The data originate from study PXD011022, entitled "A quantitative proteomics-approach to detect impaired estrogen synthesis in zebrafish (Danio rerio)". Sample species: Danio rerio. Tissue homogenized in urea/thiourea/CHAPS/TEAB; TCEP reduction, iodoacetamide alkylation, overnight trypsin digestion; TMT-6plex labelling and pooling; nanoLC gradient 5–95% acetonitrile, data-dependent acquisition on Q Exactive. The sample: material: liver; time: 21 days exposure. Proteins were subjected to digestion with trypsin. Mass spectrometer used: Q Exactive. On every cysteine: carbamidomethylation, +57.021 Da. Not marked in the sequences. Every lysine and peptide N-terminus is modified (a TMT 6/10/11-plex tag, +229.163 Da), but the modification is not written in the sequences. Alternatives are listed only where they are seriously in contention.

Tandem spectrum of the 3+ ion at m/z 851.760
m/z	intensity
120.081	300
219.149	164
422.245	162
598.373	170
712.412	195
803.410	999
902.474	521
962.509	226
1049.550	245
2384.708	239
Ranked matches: {"VGSSENVFVEAQDYSGGPLNVR": "90%"}
Mods: only the fixed ones; Calculated mass: 2552.2710 Da; Intensity explained: 82%; Protein match: Complement C3a, tandem duplicate 3 (c3a.3, F1QX13); Protein positions: 35-56; Order not shown by the fragments: V1-N6, V9-D13, Y14-S15, P18-R22
Matched peaks: 120.08 -> immonium F; 598.37 -> y5; 712.41 -> y7; 803.41 -> b6; 902.47 -> b7; 962.51 -> y9; 1049.55 -> b8